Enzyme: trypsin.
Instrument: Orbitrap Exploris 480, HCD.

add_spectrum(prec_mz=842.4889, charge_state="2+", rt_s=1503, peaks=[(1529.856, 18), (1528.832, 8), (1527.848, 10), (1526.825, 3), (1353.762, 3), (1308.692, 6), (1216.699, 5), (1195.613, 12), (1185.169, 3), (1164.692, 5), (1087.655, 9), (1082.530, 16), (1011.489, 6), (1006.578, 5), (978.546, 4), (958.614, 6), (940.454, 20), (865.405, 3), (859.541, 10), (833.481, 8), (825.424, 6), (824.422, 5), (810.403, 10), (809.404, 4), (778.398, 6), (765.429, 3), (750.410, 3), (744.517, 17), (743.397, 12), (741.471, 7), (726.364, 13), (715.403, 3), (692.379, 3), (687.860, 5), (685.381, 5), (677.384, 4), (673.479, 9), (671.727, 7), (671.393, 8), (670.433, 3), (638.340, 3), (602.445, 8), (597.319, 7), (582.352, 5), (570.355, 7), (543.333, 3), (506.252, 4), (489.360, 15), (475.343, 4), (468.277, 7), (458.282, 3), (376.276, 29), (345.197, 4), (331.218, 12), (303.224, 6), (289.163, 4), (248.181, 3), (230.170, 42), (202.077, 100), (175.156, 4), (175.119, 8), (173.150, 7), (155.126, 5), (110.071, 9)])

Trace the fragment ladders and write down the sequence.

Precursor neutral mass is 1682.963 Da (m/z 842.4889, charge state 2+).

Beginning at water plus a proton (19.018), read the y ions from the C-terminus:
y1 376.276: +357.258 = K(+229.16)
y2 489.360: +113.084 = L/I
y3 602.445: +113.085 = L/I
y4 673.479: +71.034 = A
y5 744.517: +71.038 = A
y6 859.541: +115.024 = D
y7 958.614: +99.073 = V
y8 1087.655: +129.041 = E
y9 1216.699: +129.044 = E
y10 1353.762: +137.063 = H
Beyond the last y ion, up to the whole peptide (MH+): 330.21 = T with the terminal +229.16

b ladder from the N-terminus, baseline proton = 1.007:
b1 331.218: +330.211 = T with the terminal +229.16
b2 468.277: +137.059 = H
b3 597.319: +129.042 = E
b4 726.364: +129.045 = E
b5 825.424: +99.060 = V
b6 940.454: +115.030 = D
b7 1011.489: +71.035 = A
b8 1082.530: +71.041 = A
b9 1195.613: +113.083 = L/I
b10 1308.692: +113.079 = L/I
Remaining mass between the last b ion and MH+ - H2O: 357.27 = K(+229.16)

With a calculated mass of 1682.961 Da, (tmt)-THEEVDAAIIK(tmt) is the matched peptide. Note that the steps do not separate L from I.

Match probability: 99%
Peak annotations:
376.276 → y1
489.360 → y2
602.445 → y3
673.479 → y4
744.517 → y5
859.541 → y6
958.614 → y7
1087.655 → y8
1216.699 → y9
1353.762 → y10
677.384 → y10++
331.218 → b1
468.277 → b2
597.319 → b3
726.364 → b4
825.424 → b5
940.454 → b6
1011.489 → b7
506.252 → b7++
1082.530 → b8
1195.613 → b9
1308.692 → b10
303.224 → a1
833.481 → p-H2O++
110.071 → immonium H
230.170 → whole tag